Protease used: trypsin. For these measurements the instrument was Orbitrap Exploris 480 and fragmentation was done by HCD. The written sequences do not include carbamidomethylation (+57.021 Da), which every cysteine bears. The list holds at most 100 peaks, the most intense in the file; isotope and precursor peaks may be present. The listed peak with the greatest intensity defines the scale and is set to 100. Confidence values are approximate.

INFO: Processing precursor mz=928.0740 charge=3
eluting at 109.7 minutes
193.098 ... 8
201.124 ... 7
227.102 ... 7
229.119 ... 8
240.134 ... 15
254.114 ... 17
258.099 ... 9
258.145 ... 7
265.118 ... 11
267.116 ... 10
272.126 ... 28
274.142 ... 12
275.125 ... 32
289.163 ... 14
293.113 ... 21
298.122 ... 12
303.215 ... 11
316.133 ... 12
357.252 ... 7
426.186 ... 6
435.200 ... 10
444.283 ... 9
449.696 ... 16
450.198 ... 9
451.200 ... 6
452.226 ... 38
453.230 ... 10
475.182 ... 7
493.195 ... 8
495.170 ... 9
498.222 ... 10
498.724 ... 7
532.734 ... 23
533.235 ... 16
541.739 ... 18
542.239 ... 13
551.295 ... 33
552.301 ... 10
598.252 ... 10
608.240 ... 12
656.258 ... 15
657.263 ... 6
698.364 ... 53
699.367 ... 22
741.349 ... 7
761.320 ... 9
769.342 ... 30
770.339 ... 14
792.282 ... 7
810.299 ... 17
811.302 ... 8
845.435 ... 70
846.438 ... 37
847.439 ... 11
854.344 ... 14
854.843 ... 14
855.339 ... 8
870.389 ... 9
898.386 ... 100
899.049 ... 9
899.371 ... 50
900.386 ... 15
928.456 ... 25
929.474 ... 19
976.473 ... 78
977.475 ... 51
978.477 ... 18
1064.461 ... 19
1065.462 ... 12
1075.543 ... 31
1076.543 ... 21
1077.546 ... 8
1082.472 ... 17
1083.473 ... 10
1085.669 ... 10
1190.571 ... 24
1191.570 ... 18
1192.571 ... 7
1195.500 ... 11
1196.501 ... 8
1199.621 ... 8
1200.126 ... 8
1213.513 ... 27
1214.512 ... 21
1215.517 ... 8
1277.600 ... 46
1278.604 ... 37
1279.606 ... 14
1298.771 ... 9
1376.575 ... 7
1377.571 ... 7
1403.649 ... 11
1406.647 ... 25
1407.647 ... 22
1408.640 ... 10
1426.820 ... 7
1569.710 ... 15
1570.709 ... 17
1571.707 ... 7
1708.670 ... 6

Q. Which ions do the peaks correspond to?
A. y2 +NR 289.16; y3 +Y 452.23; y4 +V 551.30; y5 +F 698.36; y6 +F 845.44; y7 +M 976.47; y8 +V 1075.54; y9 +D 1190.57; y10 +S 1277.60; y11 +E 1406.65; y12 +Y 1569.71; b2 +HH 275.13; b3 +W[+31.9898] 493.20; b4 +Y 656.26; b5 +L 769.34; b6 +E 898.39; b6^2 449.70; b7^2 +P 498.22; b8 +S 1082.47; b8^2 541.74; b9 +M 1213.51; b10 +Y 1376.58; b13^2 +ESD 854.34; y3-17 435.20; b3-18 475.18; b8-18 1064.46; b8-18^2 532.73; b9-18 1195.50; b9-18^2 598.25; a5 741.35; a6 870.39; int EP 227.10; int YE-28 265.12; int YE 293.11; int PSM-18 298.12; int PSM 316.13; int MFF 426.19; int YESD 495.17; int PSMYE 608.24; b6^2 iso1 450.20; y3 iso1 453.23; b7^2 iso1 498.72; b8-18^2 iso1 533.24; b8^2 iso1 542.24; y4 iso1 552.30; b4 iso1 657.26; y5 iso1 699.37; b5 iso1 770.34; y6 iso1 846.44; y6 iso2 847.44; b13^2 iso1 854.84; b13^2 iso2 855.34; y7 iso1 977.48; y7 iso2 978.48; b8-18 iso1 1065.46; y8 iso1 1076.54; y8 iso2 1077.55; b8 iso1 1083.47; y9 iso1 1191.57; y9 iso2 1192.57; b9-18 iso1 1196.50; b9 iso1 1214.51; b9 iso2 1215.52; y10 iso1 1278.60; y10 iso2 1279.61; b10 iso1 1377.57; y11 iso1 1407.65; y11 iso2 1408.64; y12 iso1 1570.71; y12 iso2 1571.71

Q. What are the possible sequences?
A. HHW[+31.9898]YLEPSMYESDVMFFVYNR - 0.90

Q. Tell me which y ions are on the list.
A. y2, y3, y4, y5, y6, y7, y8, y9, y10, y11 and y12.